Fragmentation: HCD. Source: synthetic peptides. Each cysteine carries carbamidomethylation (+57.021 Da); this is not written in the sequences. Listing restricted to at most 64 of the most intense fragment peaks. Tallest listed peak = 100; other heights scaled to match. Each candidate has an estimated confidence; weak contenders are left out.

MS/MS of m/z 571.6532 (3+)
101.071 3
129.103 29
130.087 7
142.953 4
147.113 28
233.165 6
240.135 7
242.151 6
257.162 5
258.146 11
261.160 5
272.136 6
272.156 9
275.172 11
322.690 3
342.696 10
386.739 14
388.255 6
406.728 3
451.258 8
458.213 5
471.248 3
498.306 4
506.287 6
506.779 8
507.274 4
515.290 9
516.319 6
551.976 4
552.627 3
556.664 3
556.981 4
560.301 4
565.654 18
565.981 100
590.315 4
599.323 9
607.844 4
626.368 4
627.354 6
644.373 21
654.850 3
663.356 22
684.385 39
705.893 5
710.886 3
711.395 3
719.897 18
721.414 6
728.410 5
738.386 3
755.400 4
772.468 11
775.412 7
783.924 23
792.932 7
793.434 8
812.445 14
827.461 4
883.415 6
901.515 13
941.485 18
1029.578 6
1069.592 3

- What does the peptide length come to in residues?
  13 residues in total.

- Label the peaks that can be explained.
  147.113 -> y1 +K, 275.172 -> y2 +Q, 388.255 -> y3 +L, 516.319 -> y4 +Q, 644.373 -> y5 +Q, 322.690 -> y5²⁺, 772.468 -> y6 +K, 386.739 -> y6²⁺, 901.515 -> y7 +E, 451.258 -> y7²⁺, 1029.578 -> y8 +Q, 515.290 -> y8²⁺, 721.414 -> y11²⁺ +WLL, 272.136 -> b2 +RD, 458.213 -> b3 +W, 684.385 -> b5 +LL, 342.696 -> b5²⁺, 812.445 -> b6 +Q, 406.728 -> b6²⁺, 941.485 -> b7 +E, 471.248 -> b7²⁺, 1069.592 -> b8 +K, 599.323 -> b9²⁺ +Q, 663.356 -> b10²⁺ +Q, 719.897 -> b11²⁺ +L, 783.924 -> b12²⁺ +Q, 129.103 -> y1-H2O, 130.087 -> y1-NH3, 257.162 -> y2-H2O, 258.146 -> y2-NH3, 498.306 -> y4-H2O, 627.354 -> y5-NH3, 506.287 -> y8-H2O²⁺, 506.779 -> y8-NH3²⁺, 590.315 -> b9-H2O²⁺, 654.850 -> b10-NH3²⁺, 710.886 -> b11-H2O²⁺, 775.412 -> b12-NH3²⁺, 565.654 -> prec-H2O³⁺, 565.981 -> prec-NH3³⁺, 242.151 -> internal-LQ, 101.071 -> immonium Q

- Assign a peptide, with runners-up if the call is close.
  RDWLLQEKQQLQK (confident, 99%)

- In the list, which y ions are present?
  y1, y2, y3, y4, y5, y6, y7, y8 and y11.

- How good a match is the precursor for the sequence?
  Error in ppm: +0.5 (calculated m/z 571.6529).